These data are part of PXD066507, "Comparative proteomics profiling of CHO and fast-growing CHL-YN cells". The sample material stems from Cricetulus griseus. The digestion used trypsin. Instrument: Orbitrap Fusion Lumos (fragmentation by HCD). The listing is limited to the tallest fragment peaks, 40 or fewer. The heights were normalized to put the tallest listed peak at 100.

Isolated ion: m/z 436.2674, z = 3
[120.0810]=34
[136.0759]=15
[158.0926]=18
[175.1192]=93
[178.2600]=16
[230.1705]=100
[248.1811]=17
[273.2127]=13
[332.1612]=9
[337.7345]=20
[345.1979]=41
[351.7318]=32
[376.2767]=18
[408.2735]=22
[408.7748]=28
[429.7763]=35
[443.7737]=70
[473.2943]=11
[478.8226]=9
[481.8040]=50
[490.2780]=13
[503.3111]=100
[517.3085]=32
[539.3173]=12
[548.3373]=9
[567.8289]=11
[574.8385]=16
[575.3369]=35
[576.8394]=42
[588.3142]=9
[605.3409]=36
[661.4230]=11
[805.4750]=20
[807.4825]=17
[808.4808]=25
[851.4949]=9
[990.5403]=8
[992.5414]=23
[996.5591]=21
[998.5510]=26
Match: (tmt)-DK(tmt)PSFVR - very high, 99%
PTMs: a TMT 6/10/11-plex tag on the N-terminus and a TMT 6/10/11-plex tag on K2 | Precursor neutral mass: 1305.780 Da | Stretches of unproven order: P3-S4
Peak labels:
175.1192,y1
605.3409,y5
481.8040,y6++
345.1979,b1
351.7318,b2++
443.7737,b4++
517.3085,b5++
158.0926,y1-NH3
490.2780,y4-H2O
588.3142,y5-NH3
473.2943,y6-NH3++
332.1612,PSF internal
120.0810,imm. F
230.1705,tag ion